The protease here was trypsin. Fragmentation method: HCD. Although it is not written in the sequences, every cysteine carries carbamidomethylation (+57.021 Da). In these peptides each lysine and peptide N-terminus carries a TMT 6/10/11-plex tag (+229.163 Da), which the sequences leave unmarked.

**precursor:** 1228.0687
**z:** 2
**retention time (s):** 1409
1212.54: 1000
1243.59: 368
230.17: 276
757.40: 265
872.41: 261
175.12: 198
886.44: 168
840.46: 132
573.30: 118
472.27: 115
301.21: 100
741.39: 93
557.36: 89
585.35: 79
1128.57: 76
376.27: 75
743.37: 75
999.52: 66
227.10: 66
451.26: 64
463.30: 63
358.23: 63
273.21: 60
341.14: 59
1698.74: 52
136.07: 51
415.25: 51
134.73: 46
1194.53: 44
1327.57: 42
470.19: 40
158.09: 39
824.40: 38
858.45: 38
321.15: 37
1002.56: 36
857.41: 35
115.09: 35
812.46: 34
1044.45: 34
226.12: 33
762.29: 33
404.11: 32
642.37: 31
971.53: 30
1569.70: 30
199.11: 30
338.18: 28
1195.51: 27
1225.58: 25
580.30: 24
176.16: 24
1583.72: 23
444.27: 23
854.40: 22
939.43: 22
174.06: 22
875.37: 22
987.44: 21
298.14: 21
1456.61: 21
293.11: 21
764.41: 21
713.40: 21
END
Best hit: AGGGIGDEIEDPAGDEYEIYR
Confidence: weak, 50%
Alternative assignments: AGGGIGDEIEDPAGDEYELYR - weak, 50%
Mass alone cannot separate the I and L versions.
Precursor neutral mass: 2454.123 Da
Annotation (best match):
  136.07 imm(Y)
  158.09 y1-NH3
  175.12 y1
  226.12 int PAG
  230.17 tag ion
  273.21 a1
  293.11 int EY
  301.21 b1
  321.15 y2-NH3
  338.18 y2
  341.14 int DPAG
  358.23 b2
  415.25 b3
  444.27 a4
  451.26 y3
  470.19 int PAGDE
  472.27 b4
  557.36 a5
  580.30 y4
  585.35 b5
  642.37 b6
  743.37 y5
  757.40 b7
  854.40 y6-H2O
  872.41 y6
  886.44 b8
  971.53 a9
  987.44 y7
  999.52 b9
  1044.45 y8
  1128.57 b10
  1194.53 y10-H2O
  1195.51 y10-NH3
  1212.54 y10
  1225.58 b11-H2O
  1243.59 b11
  1327.57 y11
  1456.61 y12
  1569.70 y13
  1583.72 b15
  1698.74 y14